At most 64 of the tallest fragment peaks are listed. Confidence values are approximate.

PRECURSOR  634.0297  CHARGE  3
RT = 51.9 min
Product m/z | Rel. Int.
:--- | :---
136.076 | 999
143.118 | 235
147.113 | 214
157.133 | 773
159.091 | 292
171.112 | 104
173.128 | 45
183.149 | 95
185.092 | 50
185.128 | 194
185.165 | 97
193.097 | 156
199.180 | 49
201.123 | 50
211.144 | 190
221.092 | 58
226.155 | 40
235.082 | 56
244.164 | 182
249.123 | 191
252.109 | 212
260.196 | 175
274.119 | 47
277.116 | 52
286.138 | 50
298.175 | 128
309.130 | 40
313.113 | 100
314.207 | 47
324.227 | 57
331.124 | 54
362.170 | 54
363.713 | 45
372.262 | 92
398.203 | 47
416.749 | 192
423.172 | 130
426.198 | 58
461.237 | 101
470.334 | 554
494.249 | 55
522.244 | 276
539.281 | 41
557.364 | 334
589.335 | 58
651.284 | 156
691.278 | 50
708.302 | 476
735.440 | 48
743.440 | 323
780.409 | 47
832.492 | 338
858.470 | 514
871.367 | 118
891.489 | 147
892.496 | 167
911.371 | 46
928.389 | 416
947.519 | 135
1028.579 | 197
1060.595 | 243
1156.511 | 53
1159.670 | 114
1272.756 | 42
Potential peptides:
* AIENSLLVLDPTYVKPK, probability 99%
Modified residues: none
Molecular formula: C88H146N20O26
Organism: Saccharomyces cerevisiae
Observed mass: 1899.067 Da
Order not fixed by the main ion series: A1-I2, E3-L6, T12-V14
Explained peaks:
  136.076 imm Y
  157.133 a2
  832.492 y7
  1060.595 y9
  147.113 y1
  185.128 b2
  416.749 y7 2+
  244.164 y2
  947.519 y8
  1159.670 y10
  461.237 PTYV internal
  313.113 ENS-H2O internal
  372.262 y3
  589.335 PTYVK internal
  331.124 ENS internal
  362.170 PTY internal
  735.440 y6
  314.207 SLL internal
  1272.756 y11
  226.155 y2-H2O

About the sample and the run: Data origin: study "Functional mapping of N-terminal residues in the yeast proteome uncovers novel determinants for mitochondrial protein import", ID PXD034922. Organism(s): Saccharomyces cerevisiae. Conditions of this sample: strain: BY4741; material: cells; genotype: ARD1-protein A tagged; treatment: bait Ard1p (NatA); extract: IgG affinity purification of translating ribosomes (sel-TRAP). Proteolytic enzyme: trypsin. Measured on Q Exactive (HCD).